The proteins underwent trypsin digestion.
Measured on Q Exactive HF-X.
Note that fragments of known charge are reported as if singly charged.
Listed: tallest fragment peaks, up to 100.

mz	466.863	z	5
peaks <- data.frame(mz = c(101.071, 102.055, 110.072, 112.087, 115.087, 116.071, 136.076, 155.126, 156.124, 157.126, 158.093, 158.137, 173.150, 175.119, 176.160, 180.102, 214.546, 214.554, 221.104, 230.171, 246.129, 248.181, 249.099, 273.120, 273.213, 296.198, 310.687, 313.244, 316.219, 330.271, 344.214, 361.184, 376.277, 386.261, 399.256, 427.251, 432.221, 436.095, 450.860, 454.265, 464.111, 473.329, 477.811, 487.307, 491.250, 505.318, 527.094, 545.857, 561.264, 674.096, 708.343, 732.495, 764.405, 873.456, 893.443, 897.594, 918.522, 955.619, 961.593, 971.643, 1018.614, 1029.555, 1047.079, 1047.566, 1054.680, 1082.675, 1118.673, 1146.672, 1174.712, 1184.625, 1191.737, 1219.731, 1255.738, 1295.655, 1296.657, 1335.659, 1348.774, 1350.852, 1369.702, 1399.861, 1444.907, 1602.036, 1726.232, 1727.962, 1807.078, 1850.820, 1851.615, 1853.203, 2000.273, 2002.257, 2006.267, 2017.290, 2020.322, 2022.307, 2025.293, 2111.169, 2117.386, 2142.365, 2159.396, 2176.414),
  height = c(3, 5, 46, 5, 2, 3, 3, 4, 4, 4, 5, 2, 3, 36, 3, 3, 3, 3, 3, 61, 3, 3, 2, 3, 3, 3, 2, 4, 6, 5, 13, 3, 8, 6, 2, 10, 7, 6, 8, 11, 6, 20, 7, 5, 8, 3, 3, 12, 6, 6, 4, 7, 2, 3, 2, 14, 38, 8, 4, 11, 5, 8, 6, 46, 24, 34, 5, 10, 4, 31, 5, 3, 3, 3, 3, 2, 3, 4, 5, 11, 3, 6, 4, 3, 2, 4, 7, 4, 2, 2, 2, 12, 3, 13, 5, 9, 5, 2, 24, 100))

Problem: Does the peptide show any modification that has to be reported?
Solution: Modified: yes (a TMT 6/10/11-plex tag on the N-terminus, oxidation on M2, a TMT 6/10/11-plex tag on K4 and a TMT 6/10/11-plex tag on K9).

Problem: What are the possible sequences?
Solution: [+229.1629]-NM[+15.9949]LK[+229.1629]GQHEK[+229.1629]EAADR, high, 99%

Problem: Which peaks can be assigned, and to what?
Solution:
101.071 Imm-Q
102.055 Imm-E
110.072 Imm-H
112.087 Imm-R-NH3
158.093 y1-NH3
175.119 y1
230.171 intact tag
273.120 y2-NH3
316.219 a1
344.214 b1
361.184 y3
427.251 b2-CH4SO
432.221 y4
491.250 b2
561.264 y5
897.594 b4-CH4SO
918.522 y6
961.593 b4
1018.614 b5
1029.555 y7-H2O
1047.566 y7
1082.675 b6-CH4SO
1118.673 a6
1146.672 b6
1184.625 y8
1219.731 b7-CH4SO
1295.655 y9-NH3
1296.657 y9-NH3 iso1
1348.774 b8-CH4SO
1369.702 y10

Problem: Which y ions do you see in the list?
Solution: y1, y3, y4, y5, y6, y7, y8 and y10.

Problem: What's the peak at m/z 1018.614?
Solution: Peak m/z 1018.614 -> b5: the first 5 residues (NMLKG), charge 1+.

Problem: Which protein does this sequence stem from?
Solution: PC4 and SFRS1-interacting protein (PSIP1, O75475), residues 301 to 314.

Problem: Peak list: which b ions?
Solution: b1, b2, b4, b5 and b6.